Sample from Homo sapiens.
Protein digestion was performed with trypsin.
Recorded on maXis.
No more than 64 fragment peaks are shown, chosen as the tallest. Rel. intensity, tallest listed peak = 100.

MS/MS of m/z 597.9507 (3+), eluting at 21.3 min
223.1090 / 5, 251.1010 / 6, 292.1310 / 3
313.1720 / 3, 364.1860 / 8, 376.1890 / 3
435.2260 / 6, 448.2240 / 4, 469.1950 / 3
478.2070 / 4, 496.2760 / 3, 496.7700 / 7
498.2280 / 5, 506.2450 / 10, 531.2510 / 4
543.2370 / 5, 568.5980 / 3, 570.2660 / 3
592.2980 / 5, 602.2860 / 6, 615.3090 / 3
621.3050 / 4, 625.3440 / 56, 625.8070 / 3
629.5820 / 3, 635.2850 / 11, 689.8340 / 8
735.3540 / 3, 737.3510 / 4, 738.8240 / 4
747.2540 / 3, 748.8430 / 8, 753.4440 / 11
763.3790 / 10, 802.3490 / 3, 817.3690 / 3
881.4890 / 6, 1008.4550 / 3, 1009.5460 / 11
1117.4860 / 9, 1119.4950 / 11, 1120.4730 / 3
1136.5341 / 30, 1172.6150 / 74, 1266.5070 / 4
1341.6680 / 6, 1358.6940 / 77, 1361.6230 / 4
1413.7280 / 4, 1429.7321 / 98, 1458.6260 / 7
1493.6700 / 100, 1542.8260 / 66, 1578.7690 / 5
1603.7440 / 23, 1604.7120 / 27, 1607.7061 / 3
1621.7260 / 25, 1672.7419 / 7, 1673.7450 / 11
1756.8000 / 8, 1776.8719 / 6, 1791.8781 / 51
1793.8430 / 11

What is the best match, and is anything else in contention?
#1 [Carbamidomethyl]-LQDEIQNMKEEMAR, 85%

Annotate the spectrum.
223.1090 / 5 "?", 251.1010 / 6 "?", 292.1310 / 3 "?"
313.1720 / 3 "?", 364.1860 / 8 "?", 376.1890 / 3 "?"
435.2260 / 6 "?", 448.2240 / 4 "?", 469.1950 / 3 "?"
478.2070 / 4 "?", 496.2760 / 3 "?", 496.7700 / 7 "?"
498.2280 / 5 "?", 506.2450 / 10 "y4", 531.2510 / 4 "?"
543.2370 / 5 "b4", 568.5980 / 3 "?", 570.2660 / 3 "?"
592.2980 / 5 "?", 602.2860 / 6 "?", 615.3090 / 3 "?"
621.3050 / 4 "?", 625.3440 / 56 "?", 625.8070 / 3 "?"
629.5820 / 3 "?", 635.2850 / 11 "y5", 689.8340 / 8 "y11^2"
735.3540 / 3 "?", 737.3510 / 4 "?", 738.8240 / 4 "y12-NH3^2"
747.2540 / 3 "?", 748.8430 / 8 "?", 753.4440 / 11 "?"
763.3790 / 10 "y6", 802.3490 / 3 "y13-H2O^2", 817.3690 / 3 "?"
881.4890 / 6 "?", 1008.4550 / 3 "y8", 1009.5460 / 11 "?"
1117.4860 / 9 "?", 1119.4950 / 11 "y9-NH3", 1120.4730 / 3 "?"
1136.5341 / 30 "y9", 1172.6150 / 74 "?", 1266.5070 / 4 "?"
1341.6680 / 6 "?", 1358.6940 / 77 "?", 1361.6230 / 4 "y11-NH3"
1413.7280 / 4 "?", 1429.7321 / 98 "?", 1458.6260 / 7 "?"
1493.6700 / 100 "y12", 1542.8260 / 66 "?", 1578.7690 / 5 "?"
1603.7440 / 23 "y13-H2O", 1604.7120 / 27 "y13-NH3", 1607.7061 / 3 "?"
1621.7260 / 25 "y13", 1672.7419 / 7 "?", 1673.7450 / 11 "?"
1756.8000 / 8 "?", 1776.8719 / 6 "?", 1791.8781 / 51 "?"
1793.8430 / 11 "?"

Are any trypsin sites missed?
Number missed: 1, directly after K9.

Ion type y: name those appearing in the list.
y4, y5, y6, y8, y9, y11, y12 and y13.